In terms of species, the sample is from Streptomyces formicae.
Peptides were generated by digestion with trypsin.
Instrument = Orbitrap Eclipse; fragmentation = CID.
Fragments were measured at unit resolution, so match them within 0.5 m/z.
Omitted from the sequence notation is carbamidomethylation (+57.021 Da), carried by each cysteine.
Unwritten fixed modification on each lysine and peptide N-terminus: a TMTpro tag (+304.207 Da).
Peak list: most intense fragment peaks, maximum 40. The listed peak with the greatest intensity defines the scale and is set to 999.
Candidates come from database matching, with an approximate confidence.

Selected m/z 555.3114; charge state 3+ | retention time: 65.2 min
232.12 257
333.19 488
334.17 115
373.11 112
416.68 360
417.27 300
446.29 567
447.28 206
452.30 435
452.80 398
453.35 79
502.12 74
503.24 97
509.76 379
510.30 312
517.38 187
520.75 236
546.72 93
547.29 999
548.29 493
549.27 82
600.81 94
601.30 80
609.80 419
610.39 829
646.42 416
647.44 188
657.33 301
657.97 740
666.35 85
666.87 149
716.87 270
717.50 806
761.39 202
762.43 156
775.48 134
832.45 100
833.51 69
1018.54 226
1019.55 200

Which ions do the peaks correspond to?
y_2	232.12
y_3	333.19
y_4	446.29
y_5	547.29
y_7	761.39
y_8²⁺	416.68
b_2	517.38
b_4	775.48
b_6²⁺	452.30
b_9²⁺	609.80
b_10²⁺	666.35
b_11²⁺	716.87
b_9-H2O²⁺	600.81
b_10-H2O²⁺	657.33
y_10²⁺ or b_7²⁺	509.76
y_6 or b_3	646.42
y_8 or b_5	832.45
y_10 or b_7	1018.54
y_4 M+1	447.28

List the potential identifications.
{"LVEEGADVTITGR": "99%"}